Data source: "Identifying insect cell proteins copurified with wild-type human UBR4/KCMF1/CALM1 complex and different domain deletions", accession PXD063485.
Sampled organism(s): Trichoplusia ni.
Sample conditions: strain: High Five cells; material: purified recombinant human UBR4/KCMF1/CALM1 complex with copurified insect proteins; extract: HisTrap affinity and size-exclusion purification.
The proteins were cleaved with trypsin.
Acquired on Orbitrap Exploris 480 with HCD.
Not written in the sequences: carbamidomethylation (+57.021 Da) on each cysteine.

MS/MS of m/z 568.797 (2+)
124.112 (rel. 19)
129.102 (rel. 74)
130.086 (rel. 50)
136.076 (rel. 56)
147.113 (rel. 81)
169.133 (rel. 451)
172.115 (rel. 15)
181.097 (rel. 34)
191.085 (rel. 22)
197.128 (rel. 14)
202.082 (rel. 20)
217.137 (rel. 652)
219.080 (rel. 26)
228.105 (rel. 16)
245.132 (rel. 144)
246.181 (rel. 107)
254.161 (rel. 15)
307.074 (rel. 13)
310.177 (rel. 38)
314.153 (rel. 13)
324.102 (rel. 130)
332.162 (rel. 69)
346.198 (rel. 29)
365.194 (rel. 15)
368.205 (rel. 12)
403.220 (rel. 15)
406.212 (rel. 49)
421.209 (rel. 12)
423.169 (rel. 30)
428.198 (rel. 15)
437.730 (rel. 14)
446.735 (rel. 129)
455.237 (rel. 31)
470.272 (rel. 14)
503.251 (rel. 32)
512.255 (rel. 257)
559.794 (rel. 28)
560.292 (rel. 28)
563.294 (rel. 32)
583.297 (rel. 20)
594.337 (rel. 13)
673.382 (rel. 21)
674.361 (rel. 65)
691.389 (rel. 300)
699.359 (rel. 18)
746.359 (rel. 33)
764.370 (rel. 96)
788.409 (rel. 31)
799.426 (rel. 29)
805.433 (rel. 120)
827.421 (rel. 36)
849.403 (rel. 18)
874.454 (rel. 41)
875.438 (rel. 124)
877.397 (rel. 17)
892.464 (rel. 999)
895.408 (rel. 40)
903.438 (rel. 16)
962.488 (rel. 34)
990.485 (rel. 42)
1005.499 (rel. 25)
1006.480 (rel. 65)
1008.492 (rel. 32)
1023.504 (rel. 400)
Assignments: 147.113 (y1 +K), 310.177 (y2 +Y), 594.337 (y4 +RQ), 691.389 (y5 +P), 346.198 (y5 2+), 805.433 (y6 +N), 403.220 (y6 2+), 892.464 (y7 +S), 446.735 (y7 2+), 1023.504 (y8 +M), 512.255 (y8 2+), 245.132 (b2 +IM), 332.162 (b3 +S), 699.359 (b6 +NPR), 827.421 (b7 +Q), 990.485 (b8 +Y), 129.102 (y1-H2O), 130.086 (y1-NH3), 421.209 (y3-NH3), 674.361 (y5-NH3), 788.409 (y6-NH3), 874.454 (y7-H2O), 875.438 (y7-NH3), 437.730 (y7-H2O 2+), 1005.499 (y8-H2O), 1006.480 (y8-NH3), 503.251 (y8-H2O 2+), 314.153 (b3-H2O), 428.198 (b4-H2O), 217.137 (a2), 799.426 (a7), 962.488 (a8), 559.794 (prec-H2O 2+), 191.085 (int MS-CO), 202.082 (int SN), 219.080 (int MS), 254.161 (int PR), 368.205 (int NPR), 455.237 (int SNPR), 136.076 (imm. Y), 560.292 (prec-H2O 2+ iso1)
Proposed peptides:
1. IMSNPRQYK (99%)
Elemental formula: C49H81N15O14S | Calculated monoisotopic mass: 1135.5808 Da | Intensity explained: 77% | Order taken from the database: none